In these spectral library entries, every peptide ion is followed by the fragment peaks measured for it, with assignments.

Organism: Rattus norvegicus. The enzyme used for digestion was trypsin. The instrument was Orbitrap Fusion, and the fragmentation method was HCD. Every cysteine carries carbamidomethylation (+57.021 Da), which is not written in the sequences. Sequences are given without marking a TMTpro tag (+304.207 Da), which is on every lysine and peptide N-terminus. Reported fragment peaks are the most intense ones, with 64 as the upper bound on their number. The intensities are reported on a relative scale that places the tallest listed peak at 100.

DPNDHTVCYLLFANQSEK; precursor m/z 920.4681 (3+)
ion 120.081: 41 = immonium F / ion 156.077: 46 / ion 173.500: 18 / ion 230.170: 19 / ion 233.180: 12 / ion 267.108: 15 /
ion 305.214: 25 = cleaved tag / ion 348.256: 14 / ion 356.109: 13 / ion 388.288: 12 / ion 417.787: 11 / ion 420.241: 84 = b1 /
ion 428.217: 22 / ion 437.185: 12 = int CYL / ion 442.215: 36 = b5++ / ion 451.319: 60 = y1 / ion 469.735: 11 / ion 470.725: 24 /
ion 475.182: 16 / ion 478.741: 16 / ion 483.733: 55 = b6-H2O++ / ion 492.738: 76 = b6++ / ion 503.176: 16 / ion 519.269: 14 /
ion 520.260: 11 / ion 523.828: 13 / ion 528.275: 8 / ion 533.267: 50 = b7-H2O++ / ion 542.272: 51 = b7++ / ion 550.786: 8 /
ion 567.778: 11 / ion 576.783: 59 / ion 580.362: 22 = y2 / ion 608.290: 28 / ion 609.388: 15 / ion 613.282: 14 = b8-H2O++ /
ion 622.287: 100 = b8++ / ion 631.235: 11 / ion 631.864: 11 / ion 658.314: 42 / ion 667.393: 44 = y3 / ion 689.822: 39 /
ion 694.813: 12 = b9-H2O++ / ion 695.893: 8 / ion 703.819: 64 = b9++ / ion 737.412: 9 / ion 744.318: 10 / ion 745.321: 12 /
ion 746.363: 61 = b4 / ion 746.418: 9 / ion 760.361: 49 = b10++ / ion 778.426: 8 = y4-NH3 / ion 781.935: 31 / ion 795.452: 12 = y4 /
ion 816.902: 16 = b11++ / ion 821.468: 23 / ion 855.470: 23 / ion 883.421: 11 = b5 / ion 909.494: 23 = y5 / ion 980.531: 23 = y6 /
ion 982.501: 9 / ion 983.499: 9 / ion 1127.599: 21 = y7 / ion 1240.682: 10 = y8
How sure: 99%

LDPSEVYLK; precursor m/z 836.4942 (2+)
ion 136.076: 4 = immonium Y / ion 158.092: 8 / ion 173.150: 4 / ion 173.500: 20 / ion 175.119: 22 / ion 179.170: 4 /
ion 230.170: 34 / ion 232.177: 6 / ion 233.180: 11 / ion 296.124: 4 = int PSE-H2O / ion 304.230: 4 / ion 305.215: 31 = cleaved tag /
ion 314.135: 9 = int PSE / ion 328.198: 4 / ion 345.225: 26 / ion 386.166: 4 / ion 388.288: 6 / ion 390.304: 20 = a1 /
ion 411.152: 4 / ion 413.203: 10 = int PSEV / ion 418.299: 32 = b1 / ion 440.283: 10 / ion 451.320: 48 = y1 / ion 468.278: 28 /
ion 508.341: 6 / ion 533.325: 100 = b2 / ion 548.272: 4 / ion 564.404: 24 = y2 / ion 576.267: 5 = int PSEVY / ion 581.362: 9 /
ion 689.357: 59 / ion 690.360: 60 / ion 717.409: 4 = b4 / ion 727.467: 24 = y3 / ion 768.444: 5 / ion 804.381: 5 /
ion 805.386: 5 / ion 818.457: 5 = a5 / ion 826.535: 8 = y4 / ion 846.452: 21 = b5 / ion 905.459: 4 / ion 945.521: 16 = b6 /
ion 981.535: 4 / ion 982.539: 5 / ion 983.541: 7 / ion 1090.536: 9 / ion 1108.585: 11 = b7 / ion 1139.662: 35 = y7 /
ion 1203.621: 6 / ion 1204.623: 9 / ion 1221.667: 7 = b8 / ion 1254.689: 6 = y8 / ion 1367.682: 5 / ion 1442.728: 4 /
ion 1499.756: 4 / ion 1510.753: 17 / ion 1511.755: 21 / ion 1511.848: 5 / ion 1514.766: 16 / ion 1514.858: 5 /
ion 1515.768: 17 / ion 1516.772: 23 / ion 1516.863: 5 / ion 1517.865: 7
How sure: 99%

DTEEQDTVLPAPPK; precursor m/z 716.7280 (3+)
ion 136.076: 7 / ion 141.102: 10 = int PA-CO / ion 166.061: 7 / ion 169.097: 12 = int PA / ion 173.498: 10 / ion 173.502: 5 /
ion 175.119: 16 / ion 217.082: 6 = int DT / ion 227.066: 5 / ion 230.170: 22 / ion 232.177: 6 / ion 233.180: 11 /
ion 240.098: 8 / ion 241.081: 4 / ion 244.092: 10 = int QD / ion 274.690: 30 = y2++ / ion 305.214: 23 = cleaved tag / ion 310.103: 6 /
ion 316.664: 8 / ion 323.216: 100 = y3++ / ion 323.225: 9 / ion 327.130: 15 / ion 335.203: 5 / ion 348.256: 9 /
ion 355.124: 6 / ion 372.179: 9 / ion 388.288: 8 / ion 390.190: 13 / ion 398.703: 7 / ion 404.283: 6 /
ion 406.261: 5 / ion 418.298: 8 / ion 420.241: 26 = b1 / ion 434.257: 6 / ion 450.316: 5 / ion 451.319: 70 = y1 /
ion 475.320: 7 / ion 503.279: 5 = b2-H2O / ion 505.330: 6 / ion 521.288: 14 = b2 / ion 531.314: 9 / ion 532.341: 9 /
ion 538.351: 7 / ion 539.254: 7 / ion 548.372: 73 = y2 / ion 550.388: 8 / ion 553.252: 9 / ion 562.257: 14 /
ion 644.425: 5 / ion 645.425: 97 = y3 / ion 649.331: 5 / ion 650.331: 60 = b3 / ion 668.860: 5 / ion 685.080: 7 /
ion 779.373: 45 = b4 / ion 813.515: 20 = y5 / ion 907.432: 15 = b5 / ion 1022.458: 22 = b6 / ion 1079.480: 8 / ion 1105.495: 23 = b7-H2O /
ion 1123.506: 16 = b7 / ion 1204.564: 7 = b8-H2O / ion 1222.576: 9 = b8 / ion 1335.657: 5 = b9
How sure: 99%